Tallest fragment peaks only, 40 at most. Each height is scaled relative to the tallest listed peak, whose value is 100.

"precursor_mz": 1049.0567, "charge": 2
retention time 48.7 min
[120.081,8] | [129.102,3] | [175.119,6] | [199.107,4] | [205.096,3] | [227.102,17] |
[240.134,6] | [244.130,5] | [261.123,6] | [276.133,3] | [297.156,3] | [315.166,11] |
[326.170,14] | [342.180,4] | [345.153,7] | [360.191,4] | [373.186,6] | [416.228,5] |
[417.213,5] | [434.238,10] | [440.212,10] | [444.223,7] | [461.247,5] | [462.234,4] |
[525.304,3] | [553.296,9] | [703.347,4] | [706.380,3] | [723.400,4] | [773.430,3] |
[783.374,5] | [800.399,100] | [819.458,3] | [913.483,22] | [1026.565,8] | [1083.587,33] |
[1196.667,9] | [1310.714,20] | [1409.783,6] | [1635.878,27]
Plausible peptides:
1) ASVGFPEVNLGLLPGGQGTQR - very strong, 99%
Formula: C92H149N27O29
Precursor error: -1.2 ppm
Bonds covered: 12 of 20
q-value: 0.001
Protein: Enoyl-CoA hydratase (PCOR1329_LOCUS8748, A0ABN9Q4L5)
Protein positions: 129-149
Order taken from the database: A1-G4, P6-E7, G15-Q17, G18-Q20
Ions assigned:
  120.081 imm(F)
  175.119 y1
  199.107 internal PE-CO
  205.096 internal GF
  227.102 internal PE
  240.134 b3-H2O
  244.130 internal SVG
  297.156 b4-H2O
  315.166 b4
  326.170 internal PEV
  434.238 a5
  440.212 internal PEVN
  444.223 b5-H2O
  461.247 y4
  462.234 b5
  553.296 internal PEVNL
  703.347 y7
  783.374 y8-NH3
  800.399 y8
  913.483 y9
  1026.565 y10
  1083.587 y11
  1196.667 y12
  1310.714 y13
  1409.783 y14
  1635.878 y16

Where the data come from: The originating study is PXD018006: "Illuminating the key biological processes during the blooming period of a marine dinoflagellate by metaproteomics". Origin (species): Prorocentrum donghaiense. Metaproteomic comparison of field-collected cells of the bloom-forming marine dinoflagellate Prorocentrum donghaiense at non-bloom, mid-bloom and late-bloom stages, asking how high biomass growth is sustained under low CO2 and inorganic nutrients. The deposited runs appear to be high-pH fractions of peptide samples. The sample: material: cells (field phytoplankton); setting: coastal sea, dinoflagellate bloom area; extract: tryptic peptides, high-pH reversed-phase fraction. Enzymatic digestion was performed using trypsin. The peptide ions were fragmented by HCD; the mass spectrometer was Q Exactive HF.